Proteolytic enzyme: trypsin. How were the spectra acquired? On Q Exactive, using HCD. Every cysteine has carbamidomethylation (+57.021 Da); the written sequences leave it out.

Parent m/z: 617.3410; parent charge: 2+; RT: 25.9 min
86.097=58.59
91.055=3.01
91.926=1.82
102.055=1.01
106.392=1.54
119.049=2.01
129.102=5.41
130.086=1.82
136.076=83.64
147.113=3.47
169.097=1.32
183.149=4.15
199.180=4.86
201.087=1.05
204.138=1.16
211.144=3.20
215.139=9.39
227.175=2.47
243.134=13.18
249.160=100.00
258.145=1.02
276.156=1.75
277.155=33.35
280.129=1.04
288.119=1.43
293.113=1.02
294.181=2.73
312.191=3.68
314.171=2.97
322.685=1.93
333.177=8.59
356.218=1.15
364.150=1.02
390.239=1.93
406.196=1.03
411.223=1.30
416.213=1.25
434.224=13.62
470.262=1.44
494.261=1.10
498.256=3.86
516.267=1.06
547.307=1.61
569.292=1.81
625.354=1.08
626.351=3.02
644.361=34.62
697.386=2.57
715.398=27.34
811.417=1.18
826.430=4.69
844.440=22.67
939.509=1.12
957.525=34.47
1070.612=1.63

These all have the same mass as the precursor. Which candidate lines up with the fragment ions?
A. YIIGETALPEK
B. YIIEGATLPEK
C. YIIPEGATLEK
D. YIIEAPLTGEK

Candidate D. Match counts for b and y ions: 7 for A, 8 for B, 7 for C and 13 for D.

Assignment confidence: 0.99
Peak identities:
249.160: a2
136.076: imm(Y)
86.097: imm(L/I)
644.361: y6
957.525: y9
277.155: b2
715.398: y7
844.440: y8
434.224: y4
243.134: int. IE
215.139: int. LT
333.177: y3
129.102: y1-18
199.180: int. II-28
826.430: y8-18
183.149: int. PL-28
498.256: int. PLTGE
312.191: int. PLT
147.113: y1
211.144: int. PL
626.351: y6-18
314.171: y6-17(2+)
294.181: int. PLT-18
697.386: y7-18
227.175: int. II
322.685: y6(2+)
390.239: b3
130.086: y1-17
276.156: y2
1070.612: y10
547.307: y5
470.262: y9-18(2+)
288.119: int. TGE
169.097: int. AP
411.223: int. IEAP
416.213: y4-18
356.218: int. IIE
939.509: y9-18
201.087: int. EA
258.145: y2-18
102.055: imm(E)